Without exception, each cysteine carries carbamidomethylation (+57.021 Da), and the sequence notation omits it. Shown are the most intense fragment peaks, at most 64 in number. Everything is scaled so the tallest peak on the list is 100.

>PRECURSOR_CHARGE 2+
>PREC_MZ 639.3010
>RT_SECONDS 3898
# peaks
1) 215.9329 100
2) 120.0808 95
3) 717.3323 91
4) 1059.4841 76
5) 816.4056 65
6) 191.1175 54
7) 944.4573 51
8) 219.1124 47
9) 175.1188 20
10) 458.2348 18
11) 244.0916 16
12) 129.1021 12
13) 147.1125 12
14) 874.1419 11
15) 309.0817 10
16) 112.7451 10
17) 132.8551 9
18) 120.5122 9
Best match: FADGAVCVGPER (confidence 0.99)
Mods: only the fixed ones
Molecular formula: C54H84N16O18S
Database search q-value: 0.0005
Peak assignments:
120.08 F immonium
175.12 y(1)
191.12 a(2)
219.11 b(2)
244.09 int. ADG
458.23 y(4)
717.33 y(6)
816.41 y(7)
944.46 y(9)
1059.48 y(10)

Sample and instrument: The sample derives from Nautilia sp. PV-1. Experimental condition: strain: PV-1; material: cells; genome: NZ_CP026530. The peptides come from proteins digested with trypsin. Note that the instrument was Q Exactive HF.